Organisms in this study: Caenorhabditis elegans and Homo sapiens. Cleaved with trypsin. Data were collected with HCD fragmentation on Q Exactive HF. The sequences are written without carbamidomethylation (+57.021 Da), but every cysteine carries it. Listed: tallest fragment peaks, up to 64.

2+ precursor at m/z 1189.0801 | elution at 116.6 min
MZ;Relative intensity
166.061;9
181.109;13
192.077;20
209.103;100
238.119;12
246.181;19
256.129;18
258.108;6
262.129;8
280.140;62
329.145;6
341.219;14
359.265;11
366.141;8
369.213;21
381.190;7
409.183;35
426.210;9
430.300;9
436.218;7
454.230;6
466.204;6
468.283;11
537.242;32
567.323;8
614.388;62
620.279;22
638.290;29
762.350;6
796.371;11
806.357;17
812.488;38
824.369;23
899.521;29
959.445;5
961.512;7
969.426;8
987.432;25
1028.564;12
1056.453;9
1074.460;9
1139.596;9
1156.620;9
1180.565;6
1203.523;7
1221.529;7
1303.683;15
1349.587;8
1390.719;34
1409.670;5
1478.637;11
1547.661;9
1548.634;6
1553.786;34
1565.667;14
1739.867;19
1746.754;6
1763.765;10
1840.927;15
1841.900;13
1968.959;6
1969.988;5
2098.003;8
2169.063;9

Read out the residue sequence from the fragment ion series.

Given a precursor m/z of 1189.0801 and a charge of 2+, the neutral mass equals 2376.146 Da.

y series from the C-terminal end, starting value H2O + H+ (19.018):
y2 246.181: +227.163 = maybe K + V; order not shown
y3 359.265: +113.084 = L/I
y4 430.300: +71.035 = A
y6 614.388: +184.088 = maybe P + S; order not shown
y8 812.488: +198.100 = maybe P + T; order not shown
y9 899.521: +87.033 = S
y10 1028.564: +129.043 = E
y11 1156.620: +128.056 = Q
y12 1303.683: +147.063 = F
y13 1390.719: +87.036 = S
y14 1553.786: +163.067 = Y
y15 1739.867: +186.081 = W
y16 1840.927: +101.060 = T
y(n) 2169.063: +328.136 = a gap, left open
The whole peptide (MH+) lies 208.09 above the last y ion, matching maybe A + H; order not shown

In the b series, reading runs from the N-terminus and begins at a proton (1.007):
b2 209.103: +208.096 = maybe A + H; order not shown
b3 280.140: +71.037 = A
b4 409.183: +129.043 = E
b5 537.242: +128.059 = Q
b6 638.290: +101.048 = T
b7 824.369: +186.079 = W
b8 987.432: +163.063 = Y
b9 1074.460: +87.028 = S
b10 1221.529: +147.069 = F
b11 1349.587: +128.058 = Q
b12 1478.637: +129.050 = E
b13 1565.667: +87.030 = S
b15 1763.765: +198.098 = maybe P + T; order not shown

Partial sequence: <gap 208.096>AEQTWYSFQES<gap 198.098><gap 184.088>AL<gap 227.163>. L is written for L/I.

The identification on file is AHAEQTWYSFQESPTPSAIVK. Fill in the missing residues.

- AH: calculated 208.096, observed 208.096
- PT: calculated 198.100, observed 198.098
- PS: calculated 184.085, observed 184.088
- VK: calculated 227.163, observed 227.163
Peptide mass: 2376.139 Da (calculated).

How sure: high
Peak assignments: {"246.181": "y2", "359.265": "y3", "430.300": "y4", "614.388": "y6", "812.488": "y8", "899.521": "y9", "1028.564": "y10", "1156.620": "y11", "1303.683": "y12", "1390.719": "y13", "1553.786": "y14", "1739.867": "y15", "1840.927": "y16", "1968.959": "y17", "2098.003": "y18", "2169.063": "y19", "209.103": "b2", "280.140": "b3", "409.183": "b4", "537.242": "b5", "638.290": "b6", "824.369": "b7", "987.432": "b8", "1074.460": "b9", "1221.529": "b10", "1349.587": "b11", "1478.637": "b12", "1565.667": "b13", "1763.765": "b15", "1139.596": "y11-NH3", "262.129": "b3-H2O", "620.279": "b6-H2O", "806.357": "b7-H2O", "969.426": "b8-H2O", "1056.453": "b9-H2O", "1203.523": "b10-H2O", "1547.661": "b13-H2O", "1548.634": "b13-NH3", "1746.754": "b15-NH3", "181.109": "a2", "381.190": "a4", "796.371": "a7", "1180.565": "p-NH3^2", "238.119": "internal-PSA-H2O", "256.129": "internal-PSA", "258.108": "internal-EQ", "329.145": "internal-AEQ", "369.213": "internal-PSAI", "454.230": "internal-PTPSA", "466.204": "internal-HAEQ", "468.283": "internal-PSAIV"}